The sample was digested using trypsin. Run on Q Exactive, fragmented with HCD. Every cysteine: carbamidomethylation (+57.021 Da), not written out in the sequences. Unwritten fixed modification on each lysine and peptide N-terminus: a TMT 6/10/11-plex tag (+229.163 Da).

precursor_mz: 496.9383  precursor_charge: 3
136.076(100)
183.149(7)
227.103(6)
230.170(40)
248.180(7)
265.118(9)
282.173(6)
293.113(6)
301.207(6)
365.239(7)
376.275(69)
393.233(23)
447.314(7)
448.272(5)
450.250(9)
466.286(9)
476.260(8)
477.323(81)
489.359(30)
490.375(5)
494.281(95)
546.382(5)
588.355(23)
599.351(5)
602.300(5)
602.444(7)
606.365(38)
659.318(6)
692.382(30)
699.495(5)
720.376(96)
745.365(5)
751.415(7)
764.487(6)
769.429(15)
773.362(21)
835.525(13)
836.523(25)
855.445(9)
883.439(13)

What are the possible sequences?
1. YTPEYETK	0.99

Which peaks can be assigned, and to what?
376.275 -> y1+, 477.323 -> y2+, 606.365 -> y3+, 769.429 -> y4+, 393.233 -> b1+, 494.281 -> b2+, 720.376 -> b4+, 883.439 -> b5+, 588.355 -> y3-H2O+, 751.415 -> y4-H2O+, 365.239 -> a1+, 466.286 -> a2+, 692.382 -> a4+, 855.445 -> a5+, 227.103 -> internal PE, 265.118 -> internal EY-CO, 293.113 -> internal EY, 136.076 -> imm Y, 230.170 -> whole tag

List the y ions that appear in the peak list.
y1, y2, y3 and y4.

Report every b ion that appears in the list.
b1, b2, b4 and b5.

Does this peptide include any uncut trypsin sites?
Missed sites: 0.